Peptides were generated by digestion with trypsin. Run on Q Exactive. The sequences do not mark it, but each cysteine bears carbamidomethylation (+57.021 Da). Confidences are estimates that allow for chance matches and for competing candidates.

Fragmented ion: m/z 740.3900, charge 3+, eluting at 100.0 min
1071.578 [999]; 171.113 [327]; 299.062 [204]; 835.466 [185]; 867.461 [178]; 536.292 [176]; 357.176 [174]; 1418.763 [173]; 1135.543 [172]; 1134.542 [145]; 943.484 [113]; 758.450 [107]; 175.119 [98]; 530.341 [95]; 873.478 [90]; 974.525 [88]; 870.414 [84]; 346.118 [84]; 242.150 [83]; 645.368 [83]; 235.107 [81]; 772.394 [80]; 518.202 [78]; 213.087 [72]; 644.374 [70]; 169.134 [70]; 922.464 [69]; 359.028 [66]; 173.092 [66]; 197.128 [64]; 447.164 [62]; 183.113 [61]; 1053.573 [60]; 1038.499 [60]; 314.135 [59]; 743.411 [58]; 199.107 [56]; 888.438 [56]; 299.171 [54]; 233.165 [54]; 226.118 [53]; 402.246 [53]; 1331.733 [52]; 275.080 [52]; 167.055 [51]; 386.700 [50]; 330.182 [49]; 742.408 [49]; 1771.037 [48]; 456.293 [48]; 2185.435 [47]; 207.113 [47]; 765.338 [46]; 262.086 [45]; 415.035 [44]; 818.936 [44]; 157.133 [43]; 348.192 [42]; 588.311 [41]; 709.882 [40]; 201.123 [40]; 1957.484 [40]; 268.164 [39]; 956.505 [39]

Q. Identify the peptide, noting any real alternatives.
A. VAATCNAISFIPTDLDQVRK [99%]

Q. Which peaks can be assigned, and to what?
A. 171.113 is b(2) | 173.092 is int AT | 183.113 is int IS-H2O | 199.107 is int PT | 201.123 is int IS | 207.113 is int SF-CO | 235.107 is int SF | 242.150 is b(3) | 262.086 is int TC | 275.080 is int CN | 299.171 is int NAI | 314.135 is int PTD | 330.182 is int ISF-H2O | 346.118 is int CNA | 348.192 is int ISF | 357.176 is int LDQ | 447.164 is int ATCN | 530.341 is y(4) | 536.292 is y(9)²⁺ | 645.368 is y(5) | 709.882 is y(12)²⁺ | 758.450 is y(6) | 870.414 is b(9)-H2O | 873.478 is y(7) | 974.525 is y(8) | 1053.573 is y(9)-H2O | 1071.578 is y(9) | 1331.733 is y(11) | 1418.763 is y(12)

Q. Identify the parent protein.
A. Eukaryotic translation initiation factor 3 subunit M (EIF3M, A0A8P4KPK7), residues 150 to 169.

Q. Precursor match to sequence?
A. The calculated m/z is 740.3878, so the error is +3.0 ppm.

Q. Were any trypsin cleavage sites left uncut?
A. The enzyme failed to cut after R19, giving a count of 1.

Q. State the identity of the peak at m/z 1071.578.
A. m/z 1071.578 corresponds to y(9), i.e. the last 9 residues (PTDLDQVRK), charge 1+.